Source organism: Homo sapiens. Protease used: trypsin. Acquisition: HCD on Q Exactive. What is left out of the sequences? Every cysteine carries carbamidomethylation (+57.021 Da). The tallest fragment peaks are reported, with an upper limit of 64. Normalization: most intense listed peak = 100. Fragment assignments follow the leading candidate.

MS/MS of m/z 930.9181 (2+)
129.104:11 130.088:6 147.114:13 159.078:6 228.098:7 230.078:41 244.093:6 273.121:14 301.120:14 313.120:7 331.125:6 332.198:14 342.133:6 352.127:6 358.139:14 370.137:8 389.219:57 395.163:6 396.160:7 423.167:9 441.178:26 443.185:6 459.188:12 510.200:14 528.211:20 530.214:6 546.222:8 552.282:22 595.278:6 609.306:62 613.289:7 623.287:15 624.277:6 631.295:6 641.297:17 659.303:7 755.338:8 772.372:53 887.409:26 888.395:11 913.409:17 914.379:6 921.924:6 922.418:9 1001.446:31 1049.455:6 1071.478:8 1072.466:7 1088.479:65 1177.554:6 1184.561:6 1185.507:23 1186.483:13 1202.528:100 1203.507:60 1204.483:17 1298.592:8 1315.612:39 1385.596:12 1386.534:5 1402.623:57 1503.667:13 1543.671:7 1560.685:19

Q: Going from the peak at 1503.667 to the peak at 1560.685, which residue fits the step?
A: The difference is 57.018, which corresponds to glycine (G), residue mass 57.021.

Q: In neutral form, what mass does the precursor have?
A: A neutral mass of 1859.822 Da follows from (m/z − 1.00728) × 2.

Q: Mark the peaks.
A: 1202.528 = y11 | 1088.479 = y10 | 609.306 = y6 | 389.219 = y4 | 1402.623 = y13 | 772.372 = y7 | 230.078 = b3 | 1315.612 = y12 | 1001.446 = y9 | 887.409 = y8 | 441.178 = b6-H2O | 1185.507 = y11-NH3 | 552.282 = y5 | 528.211 = b7-H2O | 1560.685 = y15 | 641.297 = b8-H2O | 332.198 = y3 | 273.121 = a4 | 358.139 = b5 | 301.120 = b4 | 147.114 = y1 | 1503.667 = y14 | 459.188 = b6 | 1385.596 = y13-NH3 | 129.104 = y1-H2O | 922.418 = parent-H2O²⁺ 13C | 546.222 = b7 | 1298.592 = y12-NH3 | 755.338 = b9-H2O | 1543.671 = y15-NH3 | 659.303 = b8 | 921.924 = parent-H2O²⁺ | 159.078 = int. GT | 244.093 = int. GDA | 130.088 = y1-NH3

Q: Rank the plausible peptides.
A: GGDAGTSLNSNDYGYGGQK
Match confidence: 99%

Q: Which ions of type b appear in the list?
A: b3, b4, b5, b6, b7 and b8.